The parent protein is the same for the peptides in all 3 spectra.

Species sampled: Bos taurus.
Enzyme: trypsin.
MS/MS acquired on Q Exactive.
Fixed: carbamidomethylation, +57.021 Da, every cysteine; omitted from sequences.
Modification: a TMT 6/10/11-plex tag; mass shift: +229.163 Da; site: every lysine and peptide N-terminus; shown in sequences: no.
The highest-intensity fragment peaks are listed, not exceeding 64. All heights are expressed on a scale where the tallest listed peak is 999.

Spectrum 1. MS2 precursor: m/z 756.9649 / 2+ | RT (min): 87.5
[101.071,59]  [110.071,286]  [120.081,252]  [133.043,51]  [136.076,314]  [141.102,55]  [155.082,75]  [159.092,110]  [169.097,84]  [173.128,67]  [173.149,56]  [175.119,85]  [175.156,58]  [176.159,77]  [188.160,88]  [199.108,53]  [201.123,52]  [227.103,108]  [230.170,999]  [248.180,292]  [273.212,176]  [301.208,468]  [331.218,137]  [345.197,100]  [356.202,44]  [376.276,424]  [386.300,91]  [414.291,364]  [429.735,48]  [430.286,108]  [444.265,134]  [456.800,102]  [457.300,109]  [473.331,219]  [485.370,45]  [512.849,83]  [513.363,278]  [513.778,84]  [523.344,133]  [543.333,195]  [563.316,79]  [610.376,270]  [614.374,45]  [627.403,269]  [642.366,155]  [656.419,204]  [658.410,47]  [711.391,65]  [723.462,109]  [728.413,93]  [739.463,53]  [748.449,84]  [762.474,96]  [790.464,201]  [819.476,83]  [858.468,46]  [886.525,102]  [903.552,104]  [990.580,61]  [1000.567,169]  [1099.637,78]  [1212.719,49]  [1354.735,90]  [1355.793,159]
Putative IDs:
- ALVNYISFK (confidence 99%)
Peaks accounted for: 120.08 -> immonium F; 136.08 -> immonium Y; 173.13 -> int. IS-CO; 201.12 -> int. IS; 230.17 -> tag ion; 273.21 -> a1+; 301.21 -> b1+; 376.28 -> y1+; 386.30 -> a2+; 414.29 -> b2+; 485.37 -> a3+; 513.36 -> b3+; 523.34 -> y2+; 610.38 -> y3+; 627.40 -> b4+; 723.46 -> y4+; 748.45 -> precursor-NH3++; 762.47 -> a5+; 790.46 -> b5+; 886.53 -> y5+; 903.55 -> b6+; 990.58 -> b7+; 1000.57 -> y6+; 1099.64 -> y7+; 1212.72 -> y8+

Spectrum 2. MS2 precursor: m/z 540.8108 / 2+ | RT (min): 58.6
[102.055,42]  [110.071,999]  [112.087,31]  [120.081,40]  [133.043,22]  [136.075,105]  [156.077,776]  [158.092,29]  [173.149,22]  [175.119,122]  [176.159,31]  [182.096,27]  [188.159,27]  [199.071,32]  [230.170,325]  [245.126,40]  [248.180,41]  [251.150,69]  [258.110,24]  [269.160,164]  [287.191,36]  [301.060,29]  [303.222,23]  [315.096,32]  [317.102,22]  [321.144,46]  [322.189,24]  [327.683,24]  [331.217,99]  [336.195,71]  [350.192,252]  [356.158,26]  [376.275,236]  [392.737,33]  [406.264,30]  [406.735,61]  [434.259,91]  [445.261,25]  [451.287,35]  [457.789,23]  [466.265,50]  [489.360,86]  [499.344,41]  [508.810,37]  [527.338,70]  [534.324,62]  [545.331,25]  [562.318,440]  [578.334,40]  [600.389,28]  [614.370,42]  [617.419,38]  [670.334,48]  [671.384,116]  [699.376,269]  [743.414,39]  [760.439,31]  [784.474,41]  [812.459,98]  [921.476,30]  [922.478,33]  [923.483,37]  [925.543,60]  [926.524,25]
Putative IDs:
- GFQHLLH (confidence 95%)
Peaks accounted for: 110.07 -> immonium H; 120.08 -> immonium F; 156.08 -> y1+; 230.17 -> tag ion; 251.15 -> y2-H2O+; 269.16 -> y2+; 287.19 -> b1+; 350.19 -> b4++; 406.26 -> a2+; 406.74 -> b5++; 434.26 -> b2+; 534.32 -> a3+; 562.32 -> b3+; 671.38 -> a4+; 699.38 -> b4+; 812.46 -> b5+; 925.54 -> b6+

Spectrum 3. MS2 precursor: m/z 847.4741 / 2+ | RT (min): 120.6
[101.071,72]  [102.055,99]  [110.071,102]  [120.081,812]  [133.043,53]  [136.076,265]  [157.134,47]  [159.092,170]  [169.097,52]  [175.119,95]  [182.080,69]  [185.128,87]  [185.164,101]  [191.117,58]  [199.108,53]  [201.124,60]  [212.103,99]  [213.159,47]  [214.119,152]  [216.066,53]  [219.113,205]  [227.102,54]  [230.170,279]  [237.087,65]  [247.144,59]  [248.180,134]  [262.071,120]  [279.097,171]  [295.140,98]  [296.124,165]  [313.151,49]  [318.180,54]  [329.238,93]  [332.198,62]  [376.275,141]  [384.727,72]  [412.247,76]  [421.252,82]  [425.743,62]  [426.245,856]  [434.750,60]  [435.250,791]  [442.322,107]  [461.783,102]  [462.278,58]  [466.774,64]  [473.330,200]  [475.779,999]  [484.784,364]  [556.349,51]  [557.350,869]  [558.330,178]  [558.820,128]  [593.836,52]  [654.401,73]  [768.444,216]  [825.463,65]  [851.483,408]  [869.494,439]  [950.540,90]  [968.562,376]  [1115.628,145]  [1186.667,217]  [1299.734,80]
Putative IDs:
- VLDPNTVFALVNY (confidence 99%)
Peaks accounted for: 120.08 -> immonium F; 136.08 -> immonium Y; 157.13 -> int. AL-CO; 182.08 -> y1+; 185.13 -> int. AL; 185.16 -> int. LV-CO; 191.12 -> int. FA-CO; 201.12 -> int. TV; 212.10 -> int. PN; 213.16 -> int. LV; 214.12 -> int. VN; 219.11 -> int. FA; 230.17 -> tag ion; 247.14 -> int. VF; 279.10 -> y2-NH3+; 295.14 -> int. PNT-H2O; 296.12 -> y2+; 313.15 -> int. PNT; 318.18 -> int. VFA; 329.24 -> b1+; 332.20 -> int. FAL; 442.32 -> b2+; 557.35 -> b3+; 654.40 -> b4+; 768.44 -> b5+; 851.48 -> b6-H2O+; 869.49 -> b6+; 950.54 -> b7-H2O+; 968.56 -> b7+; 1115.63 -> b8+; 1186.67 -> b9+

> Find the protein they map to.
Alpha-1-antiproteinase (SERPINA1, P34955).

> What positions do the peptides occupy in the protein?
GFQHLLH (117-123), VLDPNTVFALVNY (197-209), ALVNYISFK (205-213).

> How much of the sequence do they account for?
They account for 24 of the protein's 416 residues (6%).